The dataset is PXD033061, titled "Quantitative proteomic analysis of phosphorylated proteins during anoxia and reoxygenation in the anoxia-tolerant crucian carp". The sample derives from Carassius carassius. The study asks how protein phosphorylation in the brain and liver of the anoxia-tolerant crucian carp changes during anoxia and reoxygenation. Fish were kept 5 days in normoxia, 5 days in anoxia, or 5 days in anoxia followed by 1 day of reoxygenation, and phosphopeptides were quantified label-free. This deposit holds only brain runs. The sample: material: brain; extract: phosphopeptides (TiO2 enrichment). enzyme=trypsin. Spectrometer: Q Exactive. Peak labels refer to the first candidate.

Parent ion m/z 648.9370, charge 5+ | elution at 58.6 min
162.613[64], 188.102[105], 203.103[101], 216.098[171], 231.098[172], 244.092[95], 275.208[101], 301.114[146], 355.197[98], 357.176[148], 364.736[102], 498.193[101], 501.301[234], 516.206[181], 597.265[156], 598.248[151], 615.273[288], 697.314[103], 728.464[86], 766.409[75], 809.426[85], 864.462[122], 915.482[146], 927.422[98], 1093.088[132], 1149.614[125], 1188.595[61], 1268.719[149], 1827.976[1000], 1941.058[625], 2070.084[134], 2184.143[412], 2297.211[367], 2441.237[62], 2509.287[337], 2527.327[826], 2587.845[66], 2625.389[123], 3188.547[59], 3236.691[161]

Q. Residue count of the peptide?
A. Length: 29 residues.

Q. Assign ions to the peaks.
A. 275.208: y(2) +KK, 501.301: y(4) +PE, 728.464: y(6) +VK, 364.736: y(6)^2+, 1268.719: y(11), 1827.976: y(16), 1941.058: y(17) +I, 2070.084: y(18) +E, 2184.143: y(19) +N, 2297.211: y(20) +L, 766.409: y(20)^3+, 809.426: y(21)^3+ +E, 2527.327: y(22) +T, 216.098: b(2) +NT, 516.206: b(5) +DGQ, 615.273: b(6) +V, 2509.287: y(22)-H2O, 498.193: b(5)-H2O, 597.265: b(6)-H2O, 598.248: b(6)-NH3, 697.314: b(7)-NH3, 188.102: a(2), 203.103: int. TT, 231.098: int. TE, 244.092: int. NE, 301.114: int. DGQ, 355.197: int. KPE, 357.176: int. ELN

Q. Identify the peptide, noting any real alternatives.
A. NTDGQVVTELNEITTNDKPKAEDVKPEKK
How sure: very high, 99%

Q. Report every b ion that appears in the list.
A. b2, b5 and b6.

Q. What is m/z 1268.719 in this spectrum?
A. Peak at m/z 1268.719, assigned y(11): the last 11 residues (PKAEDVKPEKK), charge 1+.

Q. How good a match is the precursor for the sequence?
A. Theoretical m/z 648.9377; mass error -1.1 ppm.

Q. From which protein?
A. Transporter (LOC113068700, A0A6P6MKS2, Carassius auratus), residues 8 to 36.